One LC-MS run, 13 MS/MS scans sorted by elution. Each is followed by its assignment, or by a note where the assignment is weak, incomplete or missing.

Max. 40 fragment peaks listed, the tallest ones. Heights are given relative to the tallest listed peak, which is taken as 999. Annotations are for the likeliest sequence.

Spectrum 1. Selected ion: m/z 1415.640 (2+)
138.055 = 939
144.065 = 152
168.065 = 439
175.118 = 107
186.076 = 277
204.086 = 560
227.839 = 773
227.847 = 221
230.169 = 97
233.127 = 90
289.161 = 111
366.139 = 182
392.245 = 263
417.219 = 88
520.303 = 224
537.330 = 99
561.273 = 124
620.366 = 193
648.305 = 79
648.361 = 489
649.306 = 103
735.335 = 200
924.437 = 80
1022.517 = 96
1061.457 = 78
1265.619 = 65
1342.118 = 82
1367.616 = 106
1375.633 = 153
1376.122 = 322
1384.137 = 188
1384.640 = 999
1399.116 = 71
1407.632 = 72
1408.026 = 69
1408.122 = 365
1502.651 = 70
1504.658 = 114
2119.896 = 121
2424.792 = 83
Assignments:
y1: 175.118
y3: 289.161
b1: 392.245
y4: 417.219
b2: 520.303
y6: 561.273
a3: 620.366
y7: 648.305
b3: 648.361
y8: 735.335
b6: 1022.517
y11-CH4SO: 1061.457
y15-CH4SO: 1502.651
First choice: (+304.21)-SQQPYNNQGQQQNM(+15.99)ESSGSQGGR (confidence 90%)
Formula: C105[13C]7H177N37[15N]2O45S; Bond coverage: 10 of 22; Source protein: TATA-binding protein-associated factor 2N (TAF15, Q92804); Location: 79-101; Protein's organism: Homo sapiens

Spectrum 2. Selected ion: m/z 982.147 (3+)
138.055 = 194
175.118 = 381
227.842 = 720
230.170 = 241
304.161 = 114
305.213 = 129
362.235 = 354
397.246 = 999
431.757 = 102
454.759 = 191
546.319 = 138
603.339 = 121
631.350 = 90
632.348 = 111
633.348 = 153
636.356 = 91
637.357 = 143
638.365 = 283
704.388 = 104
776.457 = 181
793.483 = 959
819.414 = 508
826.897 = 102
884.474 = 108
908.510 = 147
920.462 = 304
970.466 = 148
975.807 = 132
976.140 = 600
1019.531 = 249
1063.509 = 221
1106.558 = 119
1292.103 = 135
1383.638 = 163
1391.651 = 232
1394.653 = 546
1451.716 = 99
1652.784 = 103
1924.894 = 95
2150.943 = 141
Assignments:
y1: 175.118
y2: 304.161
whole tag: 305.213
b1: 362.235
y4++: 397.246
y5++: 454.759
b3: 546.319
b4: 603.339
b5: 704.388
y4-NH3: 776.457
y4: 793.483
b6: 819.414
y13++: 826.897
y5: 908.510
b7: 920.462
parent-H2O+++: 975.807
parent-NH3+++: 976.140
b8: 1019.531
b9: 1106.558
y11: 1451.716
y13: 1652.784
y16: 1924.894
b20: 2150.943
First choice: (+304.21)-GPSGTDTVSGQSNSGNNGNN(+0.98)GK(+304.21)ER via the M+1 peak (confidence 90%)
Formula: C104[13C]14H193N35[15N]4O48; Bond coverage: 14 of 23; Source protein: Trinucleotide repeat-containing gene 6B protein (TNRC6B, Q9UPQ9); Location: 430-453; Protein's organism: Homo sapiens

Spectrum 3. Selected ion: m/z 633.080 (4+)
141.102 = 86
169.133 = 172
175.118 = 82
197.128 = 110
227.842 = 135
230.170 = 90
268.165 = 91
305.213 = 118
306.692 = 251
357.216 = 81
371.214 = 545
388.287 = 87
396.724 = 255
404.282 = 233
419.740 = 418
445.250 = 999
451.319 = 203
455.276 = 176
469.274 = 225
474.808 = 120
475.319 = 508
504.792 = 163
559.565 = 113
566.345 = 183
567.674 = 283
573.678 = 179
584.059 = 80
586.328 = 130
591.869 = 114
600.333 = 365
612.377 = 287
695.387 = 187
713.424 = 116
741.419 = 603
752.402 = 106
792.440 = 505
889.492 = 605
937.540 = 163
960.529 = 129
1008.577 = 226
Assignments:
internal-PVA: 268.165
whole tag: 305.213
b3++: 306.692
b4++: 371.214
b1: 404.282
b5++: 419.740
b6++: 469.274
b2: 475.319
b7++: 504.792
b3: 612.377
a4: 713.424
b4: 741.419
b6: 937.540
b7: 1008.577
First choice: (+304.21)-VAHEPVAPPEDK(+304.21)ESESEA (confidence 90%)
Formula: C97[13C]14H175N23[15N]4O39; Bond coverage: 7 of 17; Source protein: Phosphatidate cytidylyltransferase 2 (CDS2, O95674); Location: 8-25; Protein's organism: Homo sapiens

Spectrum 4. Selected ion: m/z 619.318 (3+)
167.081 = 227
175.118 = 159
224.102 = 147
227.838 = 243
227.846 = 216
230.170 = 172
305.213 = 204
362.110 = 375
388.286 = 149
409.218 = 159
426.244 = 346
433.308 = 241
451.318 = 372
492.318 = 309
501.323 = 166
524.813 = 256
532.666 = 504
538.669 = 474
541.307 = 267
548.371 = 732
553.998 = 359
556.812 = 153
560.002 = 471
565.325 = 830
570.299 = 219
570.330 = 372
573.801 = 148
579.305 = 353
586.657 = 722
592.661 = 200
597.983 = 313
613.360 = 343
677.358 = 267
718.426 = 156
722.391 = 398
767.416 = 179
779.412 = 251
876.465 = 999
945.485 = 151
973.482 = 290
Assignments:
y1: 175.118
whole tag: 305.213
internal-PPS(+79.97): 362.110
y4-NH3: 409.218
y4: 426.244
y12-H3PO4++: 570.299
parent-H3PO4+++: 586.657
y7: 722.391
y8: 779.412
y9: 876.465
y10-H3PO4: 945.485
First choice: (+304.21)-AATAPPS(+79.97)PGPAQPGPR (confidence 65%); or (+304.21)-AAT(+79.97)APPSPGPAQPGPR (confidence 15%)
The peaks do not settle the modification site.

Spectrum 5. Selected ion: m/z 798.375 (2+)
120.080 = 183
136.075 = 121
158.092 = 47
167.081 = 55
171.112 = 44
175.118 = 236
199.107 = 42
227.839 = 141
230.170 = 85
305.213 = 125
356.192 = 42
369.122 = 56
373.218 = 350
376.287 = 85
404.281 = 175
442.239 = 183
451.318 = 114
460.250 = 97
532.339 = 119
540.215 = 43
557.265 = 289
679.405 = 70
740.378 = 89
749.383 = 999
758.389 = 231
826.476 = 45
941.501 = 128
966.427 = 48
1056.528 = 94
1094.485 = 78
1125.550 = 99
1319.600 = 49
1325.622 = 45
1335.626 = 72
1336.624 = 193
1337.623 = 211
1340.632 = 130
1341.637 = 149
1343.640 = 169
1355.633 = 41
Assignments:
imm. F: 120.080
y1-NH3: 158.092
internal-PT-CO: 171.112
y1: 175.118
internal-PT: 199.107
whole tag: 305.213
y3-NH3: 356.192
y3: 373.218
a1: 376.287
b1: 404.281
y4-H3PO4: 442.239
b2: 532.339
y4: 540.215
y5-H3PO4: 557.265
b3: 679.405
parent-H3PO4++: 749.383
b4: 826.476
b5: 941.501
y8-H3PO4: 966.427
b6: 1056.528
y9-H3PO4: 1094.485
b7-H3PO4: 1125.550
First choice: (+304.21)-VQFFDDS(+79.97)PTR (confidence 99%)
Formula: C62[13C]7H104N15[15N]2O24P; Bond coverage: 8 of 9; Source protein: DNA mismatch repair protein Msh6 (MSH6, P52701); Location: 131-140; Protein's organism: Homo sapiens

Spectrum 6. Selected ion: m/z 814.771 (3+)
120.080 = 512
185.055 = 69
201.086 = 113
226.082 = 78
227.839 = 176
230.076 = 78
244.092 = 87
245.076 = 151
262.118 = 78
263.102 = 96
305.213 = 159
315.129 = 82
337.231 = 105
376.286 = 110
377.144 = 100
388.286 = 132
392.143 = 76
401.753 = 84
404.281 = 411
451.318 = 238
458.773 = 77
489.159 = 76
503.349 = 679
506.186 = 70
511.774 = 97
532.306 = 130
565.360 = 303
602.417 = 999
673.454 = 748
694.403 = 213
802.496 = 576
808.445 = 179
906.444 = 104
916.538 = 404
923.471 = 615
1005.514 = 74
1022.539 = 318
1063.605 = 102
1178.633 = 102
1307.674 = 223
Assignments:
imm. F: 120.080
internal-AE: 201.086
internal-EN-H2O: 226.082
internal-N(+0.98)N: 230.076
internal-EN: 244.092
internal-DE: 245.076
internal-NF: 262.118
internal-FD: 263.102
whole tag: 305.213
internal-AEN: 315.129
a1: 376.286
internal-NFD: 377.144
internal-FDE: 392.143
b1: 404.281
y1: 451.318
b2: 503.349
internal-ENFD: 506.186
y6++: 511.774
y2: 565.360
b3: 602.417
b4: 673.454
y3: 694.403
b5: 802.496
y4: 808.445
y5-NH3: 906.444
b6: 916.538
y5: 923.471
y6-NH3: 1005.514
y6: 1022.539
b7: 1063.605
b8: 1178.633
b9: 1307.674
First choice: (+304.21)-VVVAENFDEIVN(+0.98)NENK(+304.21) (confidence 90%); or (+304.21)-VVVAENFDEIVNN(+0.98)ENK(+304.21) (confidence 10%)
The peaks do not settle the modification site.
Formula: C95[13C]14H174N22[15N]4O36; Bond coverage: 15 of 15; Source protein: Protein disulfide-isomerase A3 (PDIA3, P30101); Location: 380-395; Protein's organism: Homo sapiens

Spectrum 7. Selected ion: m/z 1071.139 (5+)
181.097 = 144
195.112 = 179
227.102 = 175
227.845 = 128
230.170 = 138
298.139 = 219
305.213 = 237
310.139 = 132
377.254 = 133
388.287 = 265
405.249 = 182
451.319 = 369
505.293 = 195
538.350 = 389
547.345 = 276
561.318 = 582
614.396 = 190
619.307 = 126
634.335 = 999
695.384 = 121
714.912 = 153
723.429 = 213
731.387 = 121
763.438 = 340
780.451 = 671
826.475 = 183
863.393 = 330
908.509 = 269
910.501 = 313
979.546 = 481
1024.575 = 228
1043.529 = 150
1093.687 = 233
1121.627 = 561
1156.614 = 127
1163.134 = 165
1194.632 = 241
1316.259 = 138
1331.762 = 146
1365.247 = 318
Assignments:
internal-EPA: 298.139
whole tag: 305.213
y1: 451.319
y2: 538.350
b5-H3PO4++: 547.345
y11++: 695.384
y4: 723.429
y5: 780.451
y6: 908.509
b17+++: 910.501
y7: 979.546
b5-H3PO4: 1093.687
b17-H3PO4++: 1316.259
b17++: 1365.247
First choice: (+304.21)-SSVK(+304.21)T(+79.97)PK(+304.21)PVEPAASDLEPFT(+79.97)PTDQSVT(+79.97)PEAIAQGGQSK(+304.21) (confidence 10%); or (+304.21)-S(+79.97)SVK(+304.21)TPK(+304.21)PVEPAASDLEPFT(+79.97)PTDQSVT(+79.97)PEAIAQGGQSK(+304.21) (confidence 5%); or (+304.21)-SS(+79.97)VK(+304.21)TPK(+304.21)PVEPAASDLEPFT(+79.97)PTDQSVT(+79.97)PEAIAQGGQSK(+304.21) (confidence 5%); or (+304.21)-SSVK(+304.21)T(+79.97)PK(+304.21)PVEPAASDLEPFT(+79.97)PTDQS(+79.97)VTPEAIAQGGQSK(+304.21) (confidence 5%)
The peaks do not settle the modification site.

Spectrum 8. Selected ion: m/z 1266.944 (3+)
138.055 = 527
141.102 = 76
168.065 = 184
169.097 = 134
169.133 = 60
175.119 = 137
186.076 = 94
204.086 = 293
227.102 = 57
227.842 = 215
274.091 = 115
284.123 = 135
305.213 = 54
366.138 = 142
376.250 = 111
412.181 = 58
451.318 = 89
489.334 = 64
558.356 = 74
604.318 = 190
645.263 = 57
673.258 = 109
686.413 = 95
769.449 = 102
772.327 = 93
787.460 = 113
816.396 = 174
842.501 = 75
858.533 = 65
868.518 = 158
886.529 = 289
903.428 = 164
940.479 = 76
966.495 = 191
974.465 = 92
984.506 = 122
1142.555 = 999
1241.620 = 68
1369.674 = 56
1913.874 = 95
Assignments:
internal-PA-CO: 141.102
internal-PA: 169.097
y1: 175.119
internal-PAD: 284.123
whole tag: 305.213
b1: 376.250
b2: 489.334
b3-H3PO4: 558.356
y5: 604.318
b4-H3PO4: 686.413
b5-H3PO4: 787.460
y7: 816.396
b6-H3PO4: 886.529
y8: 903.428
b6-H2O: 966.495
y9: 974.465
b6: 984.506
y11: 1142.555
y12: 1241.620
y14: 1369.674
y19: 1913.874
First choice: (+304.21)-ALS(+79.97)QTVPSSGTNGVSLPADC(+57.02)TGAVPAASPDTAAWR via the M+2 peak (confidence 90%)
Formula: C152[13C]7H256N43[15N]2O58PS; Bond coverage: 12 of 34; Source protein: Ran-binding protein 3 (RANBP3, Q9H6Z4); Location: 184-218; Protein's organism: Homo sapiens

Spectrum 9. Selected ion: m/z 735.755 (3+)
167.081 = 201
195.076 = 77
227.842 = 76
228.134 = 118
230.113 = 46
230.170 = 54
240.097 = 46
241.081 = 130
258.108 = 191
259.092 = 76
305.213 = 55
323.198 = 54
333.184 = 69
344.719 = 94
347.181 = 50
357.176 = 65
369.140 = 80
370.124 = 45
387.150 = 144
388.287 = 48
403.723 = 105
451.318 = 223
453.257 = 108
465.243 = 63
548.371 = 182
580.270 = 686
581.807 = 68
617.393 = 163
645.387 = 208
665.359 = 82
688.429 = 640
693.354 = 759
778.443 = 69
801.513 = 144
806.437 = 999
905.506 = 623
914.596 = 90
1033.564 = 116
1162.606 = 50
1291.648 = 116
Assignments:
internal-S(-18.01)P: 167.081
internal-VQ: 228.134
internal-QE-CO: 230.113
internal-QE-H2O: 240.097
internal-EE-H2O: 241.081
internal-QE: 258.108
internal-EE: 259.092
whole tag: 305.213
y4++: 344.719
internal-VQE: 357.176
internal-QEE-H2O: 369.140
internal-QEE: 387.150
y1: 451.318
b1: 465.243
y2: 548.371
b2: 580.270
y3: 617.393
a3: 665.359
y4: 688.429
b3: 693.354
a4: 778.443
y5: 801.513
b4: 806.437
b5: 905.506
y6: 914.596
b6: 1033.564
b7: 1162.606
b8: 1291.648
First choice: (+304.21)-C(+57.02)DILVQEELLAS(-18.01)PK(+304.21) (confidence 90%)
Formula: C86[13C]14H167N19[15N]4O29S; Bond coverage: 13 of 13; Source protein: Chromosome alignment-maintaining phosphoprotein 1 (CHAMP1, Q96JM3); Location: 592-605; Protein's organism: Homo sapiens

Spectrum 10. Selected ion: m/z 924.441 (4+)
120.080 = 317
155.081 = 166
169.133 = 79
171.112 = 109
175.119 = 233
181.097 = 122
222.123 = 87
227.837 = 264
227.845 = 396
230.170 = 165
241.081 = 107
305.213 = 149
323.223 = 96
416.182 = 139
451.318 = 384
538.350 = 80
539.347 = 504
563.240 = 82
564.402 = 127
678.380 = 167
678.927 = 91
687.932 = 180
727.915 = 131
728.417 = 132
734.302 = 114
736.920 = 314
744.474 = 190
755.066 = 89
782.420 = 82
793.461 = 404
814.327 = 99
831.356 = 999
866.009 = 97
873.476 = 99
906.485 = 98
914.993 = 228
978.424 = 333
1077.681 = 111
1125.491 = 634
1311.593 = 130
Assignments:
imm. F: 120.080
internal-PG: 155.081
internal-LG: 171.112
y1: 175.119
whole tag: 305.213
y8++: 416.182
b5-H3PO4++: 539.347
y5: 563.240
b7-H2O++: 678.380
b8-H3PO4++: 687.932
b8-H2O++: 727.915
b8-H2O++ isotope: 728.417
y7: 734.302
b8++: 736.920
b9-H3PO4++: 744.474
b9++: 793.461
y8-NH3: 814.327
y8: 831.356
b10++: 873.476
b11-H3PO4++: 914.993
y9: 978.424
b5-H3PO4: 1077.681
y10: 1125.491
y12: 1311.593
First choice: (+304.21)-K(+304.21)SLGT(+79.97)PTVIC(+57.02)T(+79.97)PTEESVFFPGNGESDR via the M+1 peak (confidence 60%); or (+304.21)-K(+304.21)S(+79.97)LGTPTVIC(+57.02)T(+79.97)PTEESVFFPGNGESDR via the M+1 peak (confidence 15%); or (+304.21)-K(+304.21)SLGT(+79.97)PTVIC(+57.02)TPT(+79.97)EESVFFPGNGESDR via the M+1 peak (confidence 5%)
The peaks do not settle the modification site.
Source protein: Outer kinetochore KNL1 complex subunit KNL1 (KNL1, Q8NG31); Location: 1007-1033; Protein's organism: Homo sapiens

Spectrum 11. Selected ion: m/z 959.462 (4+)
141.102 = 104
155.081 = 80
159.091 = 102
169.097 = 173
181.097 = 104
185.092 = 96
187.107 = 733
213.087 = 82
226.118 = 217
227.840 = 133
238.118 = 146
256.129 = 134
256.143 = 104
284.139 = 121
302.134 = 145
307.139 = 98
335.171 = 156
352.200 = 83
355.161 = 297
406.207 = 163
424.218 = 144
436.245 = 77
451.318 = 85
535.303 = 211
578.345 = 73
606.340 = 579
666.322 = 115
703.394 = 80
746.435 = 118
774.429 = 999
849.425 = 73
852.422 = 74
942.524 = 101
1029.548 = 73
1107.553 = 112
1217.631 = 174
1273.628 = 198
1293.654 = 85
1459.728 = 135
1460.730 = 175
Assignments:
internal-PG: 155.081
imm. W: 159.091
y2-H2O: 169.097
internal-DP-CO: 185.092
y2: 187.107
internal-DP: 213.087
internal-PQ: 226.118
internal-PAS-H2O: 238.118
internal-PAS: 256.129
internal-PW-CO: 256.143
internal-PW: 284.139
y3: 302.134
internal-PQE: 355.161
internal-PAPAS: 424.218
b2: 535.303
a3: 578.345
b3: 606.340
internal-PPWAVD: 666.322
b4: 703.394
a5: 746.435
b5: 774.429
y8: 852.422
b7: 942.524
b8: 1029.548
b10: 1217.631
y12: 1293.654
y14-H3PO4: 1459.728
y14-H3PO4 isotope: 1460.730
First choice: (+304.21)-TEAPAPASSTPQEPWPGPTAPS(+79.97)PTSRPPWAVDPA (confidence 85%)
Formula: C163[13C]7H254N41[15N]2O56P; Bond coverage: 11 of 33; Source protein: PDZ and LIM domain protein 7 (PDLIM7, Q9NR12); Location: 196-229; Protein's organism: Homo sapiens

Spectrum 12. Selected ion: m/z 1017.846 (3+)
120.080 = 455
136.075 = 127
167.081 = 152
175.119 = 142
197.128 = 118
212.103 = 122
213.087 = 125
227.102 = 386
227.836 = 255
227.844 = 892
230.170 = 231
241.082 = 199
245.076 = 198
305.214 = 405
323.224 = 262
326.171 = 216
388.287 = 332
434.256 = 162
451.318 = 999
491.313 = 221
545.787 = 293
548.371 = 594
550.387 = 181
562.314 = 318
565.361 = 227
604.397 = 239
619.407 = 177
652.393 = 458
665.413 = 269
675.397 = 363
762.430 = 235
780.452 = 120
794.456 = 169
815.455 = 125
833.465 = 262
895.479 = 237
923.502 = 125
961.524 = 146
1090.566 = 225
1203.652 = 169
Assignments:
imm. F: 120.080
whole tag: 305.214
y1: 451.318
b2: 491.313
y2: 548.371
b3: 604.397
y3: 619.407
First choice: (+304.21)-SVLGPEDFM(+15.99)DEEDLSEFGIAPK(+304.21) via the M+2 peak (confidence 60%)

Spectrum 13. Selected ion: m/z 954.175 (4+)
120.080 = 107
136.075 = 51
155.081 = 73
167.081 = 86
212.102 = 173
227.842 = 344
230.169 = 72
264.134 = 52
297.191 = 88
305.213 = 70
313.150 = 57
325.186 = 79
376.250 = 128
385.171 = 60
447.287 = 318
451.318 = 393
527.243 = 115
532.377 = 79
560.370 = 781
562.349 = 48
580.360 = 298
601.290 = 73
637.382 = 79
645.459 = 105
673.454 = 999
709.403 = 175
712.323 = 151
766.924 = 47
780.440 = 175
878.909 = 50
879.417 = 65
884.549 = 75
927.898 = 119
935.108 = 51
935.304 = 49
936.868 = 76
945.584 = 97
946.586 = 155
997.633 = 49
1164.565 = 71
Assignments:
imm. F: 120.080
imm. Y: 136.075
internal-PG: 155.081
internal-PGG: 212.102
whole tag: 305.213
internal-IPGG: 325.186
b1: 376.250
b2: 447.287
y1: 451.318
internal-PGGLSD: 527.243
a3: 532.377
b3: 560.370
y2-H2O: 562.349
y2: 580.360
a4: 645.459
b4: 673.454
y3: 709.403
y4: 780.440
b7: 884.549
y14-H3PO4++: 927.898
b8: 997.633
y8-H3PO4: 1164.565
First choice: (+304.21)-AALIPGGLSDGQFYS(+79.97)PPES(+79.97)EAGS(+79.97)EEAEEK(+304.21) (confidence 45%); or (+304.21)-AALIPGGLS(+79.97)DGQFYSPPES(+79.97)EAGS(+79.97)EEAEEK(+304.21) (confidence 15%); or (+304.21)-AALIPGGLS(+79.97)DGQFYS(+79.97)PPESEAGS(+79.97)EEAEEK(+304.21) (confidence 15%)
The peaks do not settle the modification site.

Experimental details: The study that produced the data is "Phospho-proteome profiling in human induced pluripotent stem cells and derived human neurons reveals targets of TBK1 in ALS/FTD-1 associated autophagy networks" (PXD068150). The sample comes from Homo sapiens. The sample: method: TMTpro 18-plex, Orbitrap HCD MS2. Proteins were proteolysed with trypsin. Fragmented by HCD.